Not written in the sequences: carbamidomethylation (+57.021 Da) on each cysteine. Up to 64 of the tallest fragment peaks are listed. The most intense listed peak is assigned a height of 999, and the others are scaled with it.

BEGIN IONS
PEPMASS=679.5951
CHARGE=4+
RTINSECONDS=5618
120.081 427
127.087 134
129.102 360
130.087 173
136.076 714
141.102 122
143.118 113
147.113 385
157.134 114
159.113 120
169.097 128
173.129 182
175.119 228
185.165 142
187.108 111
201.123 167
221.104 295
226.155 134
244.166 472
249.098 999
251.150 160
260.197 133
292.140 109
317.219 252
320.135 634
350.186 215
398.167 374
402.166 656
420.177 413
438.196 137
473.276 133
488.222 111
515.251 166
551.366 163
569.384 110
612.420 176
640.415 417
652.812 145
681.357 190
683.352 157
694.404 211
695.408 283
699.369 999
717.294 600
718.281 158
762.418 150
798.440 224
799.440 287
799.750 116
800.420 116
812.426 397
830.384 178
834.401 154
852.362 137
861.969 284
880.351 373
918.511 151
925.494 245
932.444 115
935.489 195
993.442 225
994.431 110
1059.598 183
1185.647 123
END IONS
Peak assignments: 147.113 y1 +K, 244.166 y2 +P, 473.276 y5 +GAT, 699.369 y7 +PE, 350.186 y7²⁺, 798.440 y8 +V, 935.489 y9 +H, 1185.647 y11 +HL, 812.426 y15²⁺, 861.969 y16²⁺ +V, 918.511 y17²⁺ +L, 249.098 b2 +[-17.0265]-QH, 320.135 b3 +A, 488.222 b5 +PA, 717.294 b7 +ND, 880.351 b8 +Y, 993.442 b9 +L, 834.401 b15²⁺, 129.102 y1-H2O, 130.087 y1-NH3, 226.155 y2-H2O, 681.357 y7-H2O, 221.104 a2, 292.140 a3, 852.362 a8, 141.102 int. AP-CO, 169.097 int. AP, 173.129 int. VT-CO, 201.123 int. VT, 251.150 int. HI, 398.167 int. PAND, 136.076 immonium Y
Proposed sequence: [-17.0265]-QHAPANDYLVTSHIHLHVPEGATPK (confidence 0.99)
Elemental formula: C122H183N35O36
Theoretical neutral mass: 2714.3565 Da
Precursor error: -1.9 ppm
Explained intensity: 61%
Cleavages seen: 15 of 24
Organism: Homo sapiens
Neutral mass: 2714.351 Da
Residues whose order the peaks leave open: Q1-H2, P4-A5, N6-D7, T11-I14, P19-E20, G21-T23

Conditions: The sample analysed here came from Homo sapiens. Conditions of this sample: run type: fraction series; strain: HEK293; material: cells; dose: 250 µg peptide; fraction: 06. These are HCD spectra.